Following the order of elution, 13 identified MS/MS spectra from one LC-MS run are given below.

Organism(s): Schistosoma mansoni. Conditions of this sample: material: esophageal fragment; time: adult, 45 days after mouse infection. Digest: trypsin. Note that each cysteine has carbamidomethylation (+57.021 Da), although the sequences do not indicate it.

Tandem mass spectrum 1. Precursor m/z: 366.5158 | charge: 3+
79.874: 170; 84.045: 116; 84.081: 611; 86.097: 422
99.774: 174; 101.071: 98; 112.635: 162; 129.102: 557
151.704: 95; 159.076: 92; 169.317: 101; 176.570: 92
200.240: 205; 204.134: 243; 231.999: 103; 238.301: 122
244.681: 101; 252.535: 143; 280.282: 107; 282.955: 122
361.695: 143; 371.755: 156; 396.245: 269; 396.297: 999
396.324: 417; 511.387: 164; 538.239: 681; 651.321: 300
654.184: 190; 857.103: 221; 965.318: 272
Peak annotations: 204.134 is y2 +GK | 538.239 is b4 | 651.321 is b5 +I | 129.102 is y1-H2O | 84.045 is imm(E-H2O) | 84.081 is imm(K-NH3) | 86.097 is imm(L/I) | 101.071 is imm(Q)
Rank 1: RHEDIQDGK
Confidence in the match: 0.90
Next best: nothing close
Monoisotopic mass: 1096.5261 Da | Backbone bonds with an ion: 3 of 8 | Neutral mass: 1096.526 Da

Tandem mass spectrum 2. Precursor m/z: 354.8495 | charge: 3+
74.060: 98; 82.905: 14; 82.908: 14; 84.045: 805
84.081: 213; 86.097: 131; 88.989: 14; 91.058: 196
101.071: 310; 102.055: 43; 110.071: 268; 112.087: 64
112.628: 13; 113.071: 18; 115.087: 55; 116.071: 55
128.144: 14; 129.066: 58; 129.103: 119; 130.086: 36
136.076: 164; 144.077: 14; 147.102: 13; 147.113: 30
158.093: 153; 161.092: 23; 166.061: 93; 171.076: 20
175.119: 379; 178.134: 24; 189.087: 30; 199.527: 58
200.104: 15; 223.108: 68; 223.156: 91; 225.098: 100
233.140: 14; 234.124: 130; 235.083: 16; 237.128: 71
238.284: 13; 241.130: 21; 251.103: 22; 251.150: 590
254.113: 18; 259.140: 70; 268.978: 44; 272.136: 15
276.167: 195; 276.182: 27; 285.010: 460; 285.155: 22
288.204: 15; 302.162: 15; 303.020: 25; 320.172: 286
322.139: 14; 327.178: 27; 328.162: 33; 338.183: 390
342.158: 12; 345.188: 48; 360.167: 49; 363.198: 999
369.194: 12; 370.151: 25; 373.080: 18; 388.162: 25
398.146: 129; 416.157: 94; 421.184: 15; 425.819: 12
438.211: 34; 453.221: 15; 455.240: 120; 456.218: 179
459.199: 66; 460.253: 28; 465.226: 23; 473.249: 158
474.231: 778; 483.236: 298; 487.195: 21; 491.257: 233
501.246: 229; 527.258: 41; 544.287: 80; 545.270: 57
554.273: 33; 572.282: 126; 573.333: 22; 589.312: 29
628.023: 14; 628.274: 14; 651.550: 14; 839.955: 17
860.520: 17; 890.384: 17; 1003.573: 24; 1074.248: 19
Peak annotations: 175.119 is y1 +R | 276.167 is y2 +T | 363.198 is y3 +S | 491.257 is y4 +Q | 251.150 is b2 +LH | 338.183 is b3 +S | 501.246 is b4 +Y | 572.282 is b5 +A | 158.093 is y1-NH3 | 259.140 is y2-NH3 | 345.188 is y3-H2O | 473.249 is y4-H2O | 474.231 is y4-NH3 | 237.128 is y4-H2O²⁺ | 544.287 is y5-H2O | 545.270 is y5-NH3 | 233.140 is b2-H2O | 320.172 is b3-H2O | 483.236 is b4-H2O | 554.273 is b5-H2O | 342.158 is b6-NH3²⁺ | 223.156 is a2 | 161.092 is int ST-CO | 171.076 is int ST-H2O | 189.087 is int ST | 200.104 is int AQ | 223.108 is int SY-CO | 225.098 is int HS | 251.103 is int SY | 322.139 is int SYA | 370.151 is int HSY-H2O | 388.162 is int HSY | 459.199 is int HSYA | 74.060 is imm(T) | 84.045 is imm(Q-NH3) | 86.097 is imm(L/I) | 101.071 is imm(Q) | 110.071 is imm(H) | 112.087 is imm(R-NH3) | 136.076 is imm(Y)
Rank 1: LHSYAQSTR
Confidence in the match: 0.99
Next best: nothing close
Monoisotopic mass: 1061.5254 Da | Backbone bonds with an ion: 7 of 8 | Protein's organism: Schistosoma mansoni | Neutral mass: 1061.527 Da

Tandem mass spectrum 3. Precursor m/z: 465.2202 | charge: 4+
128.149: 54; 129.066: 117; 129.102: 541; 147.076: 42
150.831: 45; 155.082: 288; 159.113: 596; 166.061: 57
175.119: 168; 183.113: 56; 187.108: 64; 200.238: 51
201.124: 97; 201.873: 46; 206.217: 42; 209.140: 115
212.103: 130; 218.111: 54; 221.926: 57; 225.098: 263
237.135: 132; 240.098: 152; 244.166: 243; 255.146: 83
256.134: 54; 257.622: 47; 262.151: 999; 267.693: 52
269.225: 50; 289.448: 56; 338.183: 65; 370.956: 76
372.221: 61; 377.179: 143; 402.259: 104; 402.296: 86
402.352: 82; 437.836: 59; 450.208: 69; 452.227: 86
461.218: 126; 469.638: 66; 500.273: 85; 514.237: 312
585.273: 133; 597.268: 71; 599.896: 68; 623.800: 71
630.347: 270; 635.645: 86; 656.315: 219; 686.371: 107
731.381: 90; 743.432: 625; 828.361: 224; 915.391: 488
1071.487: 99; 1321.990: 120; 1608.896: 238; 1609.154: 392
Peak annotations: 175.119 is y1 +R | 262.151 is y2 +S | 377.179 is y3 +D | 514.237 is y4 +H | 257.622 is y4²⁺ | 585.273 is y5 +A | 656.315 is y6 +A | 828.361 is y8 +GD | 915.391 is y9 +S | 155.082 is b2 +GP | 212.103 is b3 +G | 338.183 is int HVT | 450.208 is int PGASH
Rank 1: GPGASHVTVHSGDAAHDSR
Confidence in the match: 0.99
Next best: nothing close
Monoisotopic mass: 1856.8514 Da | Backbone bonds with an ion: 10 of 18 | Protein's organism: Schistosoma mansoni | Neutral mass: 1856.852 Da

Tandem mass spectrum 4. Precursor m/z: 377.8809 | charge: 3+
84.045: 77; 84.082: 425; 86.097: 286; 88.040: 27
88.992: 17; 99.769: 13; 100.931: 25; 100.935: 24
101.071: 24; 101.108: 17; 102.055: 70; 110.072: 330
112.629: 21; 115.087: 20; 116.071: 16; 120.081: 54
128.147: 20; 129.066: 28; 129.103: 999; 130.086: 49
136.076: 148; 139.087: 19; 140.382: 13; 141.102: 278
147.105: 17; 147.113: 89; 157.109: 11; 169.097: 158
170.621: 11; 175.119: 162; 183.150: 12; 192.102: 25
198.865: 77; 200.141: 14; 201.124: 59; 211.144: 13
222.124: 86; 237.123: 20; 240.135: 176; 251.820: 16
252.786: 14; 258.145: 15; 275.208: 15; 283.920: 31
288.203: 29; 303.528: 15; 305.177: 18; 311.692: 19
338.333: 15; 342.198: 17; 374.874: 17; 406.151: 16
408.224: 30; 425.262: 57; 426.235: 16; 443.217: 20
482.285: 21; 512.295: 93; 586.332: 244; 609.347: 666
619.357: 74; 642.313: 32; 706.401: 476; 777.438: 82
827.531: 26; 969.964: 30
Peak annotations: 175.119 is y1 +R | 288.203 is y2 +L | 425.262 is y3 +H | 512.295 is y4 +S | 609.347 is y5 +P | 305.177 is y5²⁺ | 706.401 is y6 +P | 777.438 is y7 +A | 258.145 is b2 +EK | 426.235 is b4 +PA | 157.109 is y1-H2O | 240.135 is b2-H2O | 169.097 is b3-H2O²⁺ | 408.224 is b4-H2O | 102.055 is a1 | 84.045 is imm(E-H2O) | 84.082 is imm(K-NH3) | 86.097 is imm(L/I) | 101.108 is imm(K) | 110.072 is imm(H)
Rank 1: EKPAPPSHLR
Confidence in the match: 0.99
Next best: nothing close
Monoisotopic mass: 1130.6196 Da | Backbone bonds with an ion: 8 of 9 | Protein's organism: Schistosoma mansoni | Neutral mass: 1130.621 Da

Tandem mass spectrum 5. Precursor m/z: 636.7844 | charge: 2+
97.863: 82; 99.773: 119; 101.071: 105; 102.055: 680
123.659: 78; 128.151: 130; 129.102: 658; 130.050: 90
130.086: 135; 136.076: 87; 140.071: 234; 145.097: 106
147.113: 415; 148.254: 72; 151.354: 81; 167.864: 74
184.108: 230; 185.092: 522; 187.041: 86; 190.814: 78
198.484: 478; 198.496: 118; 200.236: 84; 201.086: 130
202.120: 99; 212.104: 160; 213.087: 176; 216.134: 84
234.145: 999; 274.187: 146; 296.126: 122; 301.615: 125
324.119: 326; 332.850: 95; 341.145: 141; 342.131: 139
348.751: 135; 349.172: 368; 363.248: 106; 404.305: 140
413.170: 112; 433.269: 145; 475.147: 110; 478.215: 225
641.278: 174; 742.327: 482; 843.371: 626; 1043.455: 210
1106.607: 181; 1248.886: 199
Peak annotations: 147.113 is y1 +K | 234.145 is y2 +S | 349.172 is y3 +D | 478.215 is y4 +E | 641.278 is y5 +Y | 742.327 is y6 +T | 843.371 is y7 +T | 1043.455 is y9 +EA | 129.102 is y1-H2O | 130.086 is y1-NH3 | 216.134 is y2-H2O | 212.104 is b2-H2O | 213.087 is b2-NH3 | 341.145 is b3-H2O | 342.131 is b3-NH3 | 413.170 is b4-NH3 | 101.071 is a1 | 202.120 is a2 | 201.086 is int EA | 102.055 is imm(E) | 136.076 is imm(Y)
Rank 1: QTEATTYEDSK
Confidence in the match: 0.99
Next best: nothing close
Monoisotopic mass: 1271.5517 Da | Backbone bonds with an ion: 8 of 10 | Protein's organism: Schistosoma mansoni | Neutral mass: 1271.554 Da

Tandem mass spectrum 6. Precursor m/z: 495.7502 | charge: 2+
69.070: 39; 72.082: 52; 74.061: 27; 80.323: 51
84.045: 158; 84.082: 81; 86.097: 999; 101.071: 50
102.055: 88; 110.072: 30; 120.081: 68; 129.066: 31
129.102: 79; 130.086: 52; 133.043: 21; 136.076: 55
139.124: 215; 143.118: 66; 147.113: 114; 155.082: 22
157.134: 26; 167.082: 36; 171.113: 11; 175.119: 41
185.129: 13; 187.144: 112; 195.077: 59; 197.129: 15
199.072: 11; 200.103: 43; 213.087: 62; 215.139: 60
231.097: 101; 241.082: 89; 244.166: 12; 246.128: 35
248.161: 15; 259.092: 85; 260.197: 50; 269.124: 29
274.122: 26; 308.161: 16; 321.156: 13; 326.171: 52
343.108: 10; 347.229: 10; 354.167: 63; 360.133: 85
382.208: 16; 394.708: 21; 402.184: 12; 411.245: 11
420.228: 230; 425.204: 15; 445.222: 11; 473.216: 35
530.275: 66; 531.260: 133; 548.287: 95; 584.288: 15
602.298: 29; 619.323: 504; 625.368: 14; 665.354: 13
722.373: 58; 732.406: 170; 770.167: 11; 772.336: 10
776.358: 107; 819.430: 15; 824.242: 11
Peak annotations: 147.113 is y1 +K | 260.197 is y2 +L | 420.228 is y3 +C | 548.287 is y4 +Q | 619.323 is y5 +A | 732.406 is y6 +I | 259.092 is b2 +EE | 129.102 is y1-H2O | 130.086 is y1-NH3 | 530.275 is y4-H2O | 531.260 is y4-NH3 | 602.298 is y5-NH3 | 241.082 is b2-H2O | 354.167 is b3-H2O | 425.204 is b4-H2O | 102.055 is a1 | 231.097 is a2 | 157.134 is int IA-CO | 185.129 is int IA | 200.103 is int AQ | 246.128 is int CL-CO | 274.122 is int CL | 360.133 is int AQC | 402.184 is int QCL | 473.216 is int IAQC | 84.045 is imm(E-H2O) | 84.082 is imm(K-NH3) | 86.097 is imm(L/I) | 101.071 is imm(Q) | 133.043 is imm(C(cam))
Rank 1: EEIAQCLK
Confidence in the match: 0.99
Next best: nothing close
Monoisotopic mass: 989.4852 Da | Backbone bonds with an ion: 6 of 7 | Protein's organism: Schistosoma mansoni | Neutral mass: 989.486 Da

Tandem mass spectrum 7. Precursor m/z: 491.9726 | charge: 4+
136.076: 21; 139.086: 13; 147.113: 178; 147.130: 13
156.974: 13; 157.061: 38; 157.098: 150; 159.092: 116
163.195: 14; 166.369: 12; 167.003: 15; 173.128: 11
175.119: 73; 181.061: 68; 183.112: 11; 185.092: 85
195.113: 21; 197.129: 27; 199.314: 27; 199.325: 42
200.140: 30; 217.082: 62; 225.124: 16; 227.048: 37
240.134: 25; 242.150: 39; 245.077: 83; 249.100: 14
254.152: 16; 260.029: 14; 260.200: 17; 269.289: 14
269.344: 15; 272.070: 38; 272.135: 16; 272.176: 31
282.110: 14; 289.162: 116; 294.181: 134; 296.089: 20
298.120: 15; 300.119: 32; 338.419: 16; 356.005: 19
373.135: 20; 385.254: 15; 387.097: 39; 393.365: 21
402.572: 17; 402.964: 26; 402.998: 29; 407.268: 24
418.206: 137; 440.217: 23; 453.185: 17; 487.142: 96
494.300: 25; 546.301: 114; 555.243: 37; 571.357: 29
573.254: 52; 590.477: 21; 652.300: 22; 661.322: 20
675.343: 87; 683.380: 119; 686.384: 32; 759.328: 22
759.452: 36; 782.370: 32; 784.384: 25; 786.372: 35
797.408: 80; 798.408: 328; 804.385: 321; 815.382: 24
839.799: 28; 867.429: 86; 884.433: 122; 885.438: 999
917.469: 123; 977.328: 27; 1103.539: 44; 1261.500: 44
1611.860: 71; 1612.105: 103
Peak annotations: 175.119 is y1 +R | 289.162 is y2 +N | 418.206 is y3 +E | 546.301 is y4 +K | 675.343 is y5 +E | 804.385 is y6 +E | 917.469 is y7 +I | 272.135 is y2-NH3 | 786.372 is y6-H2O | 272.070 is b2-H2O | 387.097 is b3-H2O | 159.092 is imm(W)
Rank 1: ECDEAKEWIEEKENR
Confidence in the match: 0.99
Next best: nothing close
Monoisotopic mass: 1963.8582 Da | Backbone bonds with an ion: 7 of 14 | Protein's organism: Schistosoma mansoni | Neutral mass: 1963.861 Da
Probable co-eluting peptide: PSDTSSLFK/2 at m/z 491.25, with 147.113 is y1 | 185.092 is b2 | 294.181 is y2 | 300.119 is b3 | 407.268 is y3 | 494.300 is y4 | 797.408 is y7 | 884.433 is y8

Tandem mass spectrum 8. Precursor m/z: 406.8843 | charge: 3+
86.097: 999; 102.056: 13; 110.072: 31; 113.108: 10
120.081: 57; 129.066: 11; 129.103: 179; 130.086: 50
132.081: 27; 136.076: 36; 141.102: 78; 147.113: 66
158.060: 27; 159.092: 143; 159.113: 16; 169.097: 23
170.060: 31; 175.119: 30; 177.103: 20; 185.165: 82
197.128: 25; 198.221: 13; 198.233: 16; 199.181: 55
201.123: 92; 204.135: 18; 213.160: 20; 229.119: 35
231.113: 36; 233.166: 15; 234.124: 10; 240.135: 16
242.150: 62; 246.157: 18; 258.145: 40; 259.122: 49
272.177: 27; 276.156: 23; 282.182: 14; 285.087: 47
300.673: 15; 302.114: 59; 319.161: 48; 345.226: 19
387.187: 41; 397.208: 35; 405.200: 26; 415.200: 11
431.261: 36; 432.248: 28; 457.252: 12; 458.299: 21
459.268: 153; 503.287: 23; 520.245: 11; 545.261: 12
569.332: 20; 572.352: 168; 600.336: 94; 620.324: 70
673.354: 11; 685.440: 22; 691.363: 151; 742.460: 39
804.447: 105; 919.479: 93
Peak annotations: 147.113 is y1 +K | 276.156 is y2 +E | 405.200 is y3 +E | 620.324 is y5 +SK | 691.363 is y6 +A | 804.447 is y7 +L | 919.479 is y8 +D | 415.200 is b3 +IWD | 129.103 is y1-H2O | 130.086 is y1-NH3 | 258.145 is y2-H2O | 387.187 is y3-H2O | 673.354 is y6-H2O | 272.177 is a2 | 201.123 is int DL-CO | 229.119 is int DL | 302.114 is int WD | 86.097 is imm(L/I) | 102.056 is imm(E) | 159.092 is imm(W)
Rank 1: IWDLASKEEK
Confidence in the match: 0.99
Next best: nothing close
Monoisotopic mass: 1217.6292 Da | Backbone bonds with an ion: 7 of 9 | Neutral mass: 1217.631 Da
Probable co-eluting peptide: AGLINVAR/2 at m/z 407.25, with 129.066 is b2 | 175.119 is y1 | 242.150 is b3 | 246.157 is y2 | 345.226 is y3 | 459.268 is y4 | 572.352 is y5 | 685.440 is y6 | 742.460 is y7

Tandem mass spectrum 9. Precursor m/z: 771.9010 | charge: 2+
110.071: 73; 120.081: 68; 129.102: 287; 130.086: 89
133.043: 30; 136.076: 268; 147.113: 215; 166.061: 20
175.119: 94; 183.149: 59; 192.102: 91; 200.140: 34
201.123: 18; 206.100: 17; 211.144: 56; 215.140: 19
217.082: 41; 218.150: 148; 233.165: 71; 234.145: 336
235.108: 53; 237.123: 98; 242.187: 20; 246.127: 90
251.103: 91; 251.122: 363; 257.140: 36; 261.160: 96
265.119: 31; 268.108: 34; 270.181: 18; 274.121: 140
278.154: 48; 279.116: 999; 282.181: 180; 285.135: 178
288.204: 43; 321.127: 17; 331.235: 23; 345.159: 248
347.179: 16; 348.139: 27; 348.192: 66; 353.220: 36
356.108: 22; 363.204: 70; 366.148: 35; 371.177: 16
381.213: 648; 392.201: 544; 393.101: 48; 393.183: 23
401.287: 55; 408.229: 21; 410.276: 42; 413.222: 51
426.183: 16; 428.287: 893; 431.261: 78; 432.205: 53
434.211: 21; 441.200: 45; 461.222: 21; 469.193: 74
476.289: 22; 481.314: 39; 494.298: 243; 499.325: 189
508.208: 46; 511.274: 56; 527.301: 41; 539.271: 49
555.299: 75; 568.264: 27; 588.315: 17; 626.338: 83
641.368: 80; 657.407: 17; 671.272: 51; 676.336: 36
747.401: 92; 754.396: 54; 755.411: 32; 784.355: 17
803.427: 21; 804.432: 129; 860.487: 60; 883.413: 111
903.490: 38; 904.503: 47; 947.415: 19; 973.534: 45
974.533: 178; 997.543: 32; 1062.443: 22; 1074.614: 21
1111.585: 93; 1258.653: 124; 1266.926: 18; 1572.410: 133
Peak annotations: 175.119 is y1 +R | 288.204 is y2 +L | 401.287 is y3 +L | 747.401 is y7 | 860.487 is y8 +L | 997.543 is y9 +H | 1111.585 is y10 +N | 1258.653 is y11 +F | 285.135 is b2 +FH | 432.205 is b3 +F | 883.413 is b7 | 257.140 is a2 | 110.071 is imm(H) | 120.081 is imm(F)
Rank 1: FHFNHLSSGDLLR
Confidence in the match: 0.90
Next best: nothing close
Monoisotopic mass: 1541.7739 Da | Backbone bonds with an ion: 9 of 12 | Neutral mass: 1541.787 Da

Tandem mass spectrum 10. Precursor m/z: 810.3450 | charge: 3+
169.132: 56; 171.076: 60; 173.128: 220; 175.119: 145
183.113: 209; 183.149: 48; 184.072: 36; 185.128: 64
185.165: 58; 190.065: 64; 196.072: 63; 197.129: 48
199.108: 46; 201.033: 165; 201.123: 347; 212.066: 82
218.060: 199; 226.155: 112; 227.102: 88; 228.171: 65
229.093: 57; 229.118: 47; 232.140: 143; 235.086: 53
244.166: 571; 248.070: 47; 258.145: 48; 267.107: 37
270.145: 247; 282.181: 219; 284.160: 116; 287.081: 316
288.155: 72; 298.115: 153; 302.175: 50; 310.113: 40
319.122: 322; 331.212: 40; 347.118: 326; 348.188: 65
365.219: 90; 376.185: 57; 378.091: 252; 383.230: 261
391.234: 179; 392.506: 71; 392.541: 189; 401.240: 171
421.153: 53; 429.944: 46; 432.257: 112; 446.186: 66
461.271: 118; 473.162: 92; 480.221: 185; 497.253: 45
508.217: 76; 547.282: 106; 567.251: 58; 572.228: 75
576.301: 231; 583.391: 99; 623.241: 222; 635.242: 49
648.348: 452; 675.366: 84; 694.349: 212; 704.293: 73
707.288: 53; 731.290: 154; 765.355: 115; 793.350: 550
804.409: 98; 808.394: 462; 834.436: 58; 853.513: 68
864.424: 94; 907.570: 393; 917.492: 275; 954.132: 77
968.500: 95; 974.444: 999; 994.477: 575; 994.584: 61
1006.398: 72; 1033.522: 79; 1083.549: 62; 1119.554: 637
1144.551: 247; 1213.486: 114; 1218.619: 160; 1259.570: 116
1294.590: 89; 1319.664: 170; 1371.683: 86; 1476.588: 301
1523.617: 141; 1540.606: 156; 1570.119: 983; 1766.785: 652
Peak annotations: 244.166 is y2 +PK | 391.234 is y3 +F | 974.444 is y7 | 1144.551 is y9 +GL | 1259.570 is y10 +D | 1766.785 is y15 | 218.060 is b2 +GC | 378.091 is b3 +C | 226.155 is y2-H2O | 190.065 is a2
Rank 1: GCCWVPESGHDGLPYCYFPK
Confidence in the match: 0.90
Next best: nothing close
Monoisotopic mass: 2428.0075 Da | Backbone bonds with an ion: 8 of 19 | Protein's organism: Schistosoma mansoni | Neutral mass: 2428.013 Da
Probable co-eluting peptide: VTVTVSDLEVDINSK/2 at m/z 809.93, with 201.123 is b2 | 348.188 is y3 | 401.240 is b4 | 461.271 is y4 | 576.301 is y5 | 675.366 is y6 | 804.409 is y7 | 917.492 is y8 | 1119.554 is y10 | 1218.619 is y11 | 1319.664 is y12

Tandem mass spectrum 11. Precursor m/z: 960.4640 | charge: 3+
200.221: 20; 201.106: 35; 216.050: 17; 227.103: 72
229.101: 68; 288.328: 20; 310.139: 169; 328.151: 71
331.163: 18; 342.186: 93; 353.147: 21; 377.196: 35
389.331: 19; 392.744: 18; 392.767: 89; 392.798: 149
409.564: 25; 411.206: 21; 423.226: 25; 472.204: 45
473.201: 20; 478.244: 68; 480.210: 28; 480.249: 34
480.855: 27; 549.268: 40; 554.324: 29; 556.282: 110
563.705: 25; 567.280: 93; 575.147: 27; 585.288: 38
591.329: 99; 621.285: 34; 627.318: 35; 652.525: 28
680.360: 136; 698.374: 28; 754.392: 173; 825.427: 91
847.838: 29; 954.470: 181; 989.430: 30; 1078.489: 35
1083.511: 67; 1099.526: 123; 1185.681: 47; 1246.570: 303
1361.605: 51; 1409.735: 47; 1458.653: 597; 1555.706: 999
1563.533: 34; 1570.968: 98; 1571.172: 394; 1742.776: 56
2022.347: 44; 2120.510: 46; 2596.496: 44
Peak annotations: 377.196 is y3 +MAR | 478.244 is y4 +T | 591.329 is y5 +L | 754.392 is y6 +Y | 825.427 is y7 +A | 954.470 is y8 +E | 1083.511 is y9 +E | 1246.570 is y10 +Y | 1361.605 is y11 +D | 1458.653 is y12 +P | 1555.706 is y13 +P | 472.204 is b5 | 585.288 is b6 +I | 698.374 is b7 +L | 353.147 is b4-H2O | 567.280 is b6-H2O | 680.360 is b7-H2O | 201.106 is int PM-CO | 227.103 is int PE | 229.101 is int PM | 310.139 is int PPD | 328.151 is int PET | 342.186 is int LPM | 473.201 is int PPDY | 556.282 is int PMLVD | 627.318 is int PMLVDA
Rank 1: GSPETILPMLVDAPPDYEEAYLTMAR
Confidence in the match: 0.99
Next best: nothing close
Monoisotopic mass: 2878.3769 Da | Backbone bonds with an ion: 14 of 25 | Protein's organism: Schistosoma mansoni | Neutral mass: 2878.370 Da

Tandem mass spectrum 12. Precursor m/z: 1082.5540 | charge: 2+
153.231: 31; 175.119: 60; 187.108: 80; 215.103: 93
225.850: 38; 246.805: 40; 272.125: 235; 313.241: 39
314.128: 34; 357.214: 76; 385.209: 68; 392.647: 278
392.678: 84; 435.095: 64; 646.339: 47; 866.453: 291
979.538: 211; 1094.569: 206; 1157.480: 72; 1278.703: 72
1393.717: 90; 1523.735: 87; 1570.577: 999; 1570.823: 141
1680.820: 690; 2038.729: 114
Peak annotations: 175.119 is y1 +R | 866.453 is y8 | 979.538 is y9 +L | 1094.569 is y10 +D | 1393.717 is y13 +DAL | 1680.820 is y16 +SAE | 215.103 is b2 +DV | 272.125 is b3 +G | 385.209 is b4 +I | 187.108 is a2 | 357.214 is a4
Rank 1: DVGIVSAEDALDLGFSGVMLR
Confidence in the match: 0.99
Next best: nothing close
Monoisotopic mass: 2163.0882 Da | Backbone bonds with an ion: 9 of 20 | Neutral mass: 2163.093 Da

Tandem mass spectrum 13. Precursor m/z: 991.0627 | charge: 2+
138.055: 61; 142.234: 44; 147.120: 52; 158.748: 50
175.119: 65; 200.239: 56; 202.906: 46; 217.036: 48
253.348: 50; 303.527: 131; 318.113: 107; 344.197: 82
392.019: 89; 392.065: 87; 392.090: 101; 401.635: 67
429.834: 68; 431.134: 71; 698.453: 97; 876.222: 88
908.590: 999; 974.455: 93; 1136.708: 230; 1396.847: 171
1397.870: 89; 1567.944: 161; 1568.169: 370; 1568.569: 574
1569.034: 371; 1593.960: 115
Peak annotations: 175.119 is y1 +R | 698.453 is y6 | 908.590 is y8 +PI | 1136.708 is y10 +EV | 1396.847 is y12 +FL | 318.113 is b3 +MAD | 974.455 is b9 | 344.197 is int PVF
Rank 1: MADAPVFLEVPIPLLTVR
Confidence in the match: 0.90
Next best: nothing close
Monoisotopic mass: 1980.1118 Da | Backbone bonds with an ion: 7 of 17 | Protein's organism: Schistosoma mansoni | Neutral mass: 1980.111 Da